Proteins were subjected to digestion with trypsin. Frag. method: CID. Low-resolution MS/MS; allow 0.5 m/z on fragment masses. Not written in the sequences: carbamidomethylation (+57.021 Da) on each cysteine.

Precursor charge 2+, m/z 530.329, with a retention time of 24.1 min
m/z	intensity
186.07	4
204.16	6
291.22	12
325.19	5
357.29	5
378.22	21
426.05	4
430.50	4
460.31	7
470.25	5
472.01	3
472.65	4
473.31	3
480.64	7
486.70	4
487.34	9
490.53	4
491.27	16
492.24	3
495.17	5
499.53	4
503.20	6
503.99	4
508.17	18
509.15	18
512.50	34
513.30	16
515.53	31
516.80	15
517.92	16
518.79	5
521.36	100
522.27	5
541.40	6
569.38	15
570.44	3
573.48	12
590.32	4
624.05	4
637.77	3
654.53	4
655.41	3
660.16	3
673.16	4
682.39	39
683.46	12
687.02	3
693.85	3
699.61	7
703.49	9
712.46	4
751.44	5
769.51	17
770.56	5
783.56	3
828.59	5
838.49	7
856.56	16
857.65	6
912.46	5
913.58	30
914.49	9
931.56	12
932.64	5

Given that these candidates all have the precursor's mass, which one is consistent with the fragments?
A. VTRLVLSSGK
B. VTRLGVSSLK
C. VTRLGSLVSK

Answer: A
Ion matches (b and y): 15 for A, 7 for B and 7 for C.

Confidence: very strong
Ions assigned:
| m/z | ion |
|---|---|
| 521.36 | p-H2O++ |
| 682.39 | b6 |
| 913.58 | b9 |
| 378.22 | y4 |
| 769.51 | b7 |
| 856.56 | b8 |
| 491.27 | y5 |
| 569.38 | b5 |
| 683.46 | b6 13C |
| 291.22 | y3 |
| 914.49 | b9 13C |
| 703.49 | y7 |
| 838.49 | b8-H2O |
| 857.65 | b8 13C |
| 204.16 | y2 |
| 541.40 | a5 |
| 470.25 | b4 |
| 751.44 | b7-H2O |
| 770.56 | b7 13C |
| 828.59 | a8 |
| 357.29 | b3 |
| 590.32 | y6 |
| 654.53 | a6 |
| 492.24 | y5 13C |
| 570.44 | b5 13C |
| 473.31 | y5-H2O |